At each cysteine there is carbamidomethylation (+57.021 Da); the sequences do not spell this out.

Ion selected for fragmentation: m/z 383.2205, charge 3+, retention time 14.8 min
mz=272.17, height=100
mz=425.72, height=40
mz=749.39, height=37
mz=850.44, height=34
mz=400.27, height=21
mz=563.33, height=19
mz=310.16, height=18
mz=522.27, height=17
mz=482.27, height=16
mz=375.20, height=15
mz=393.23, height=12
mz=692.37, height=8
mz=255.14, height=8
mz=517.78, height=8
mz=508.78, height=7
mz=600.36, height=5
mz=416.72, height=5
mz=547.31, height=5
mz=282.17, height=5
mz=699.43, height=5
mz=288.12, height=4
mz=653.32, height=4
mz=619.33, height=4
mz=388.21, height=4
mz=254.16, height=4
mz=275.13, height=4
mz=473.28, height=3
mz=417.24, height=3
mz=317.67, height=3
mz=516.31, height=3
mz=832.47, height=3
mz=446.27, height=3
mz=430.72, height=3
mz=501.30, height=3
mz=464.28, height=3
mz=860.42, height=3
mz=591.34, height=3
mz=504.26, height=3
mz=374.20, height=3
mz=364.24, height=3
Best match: LALTGEYPKR 0.55; alternatively LALTGEYKPR 0.40
Fragment matches, taking the likeliest candidate:
y3: 400.27
y4: 563.33
y4^2: 282.17
y5: 692.37
y6: 749.39
y6^2: 375.20
y7: 850.44
y7^2: 425.72
y8^2: 482.27
y9^2: 517.78
y7-18^2: 416.72
y9-18^2: 508.78
int TGE: 288.12

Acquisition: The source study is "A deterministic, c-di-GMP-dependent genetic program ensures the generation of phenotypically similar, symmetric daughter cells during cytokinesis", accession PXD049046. The specimen is from Myxococcus xanthus. Proteolytic enzyme: trypsin. Instrument: Orbitrap Exploris 480 (fragmentation by HCD).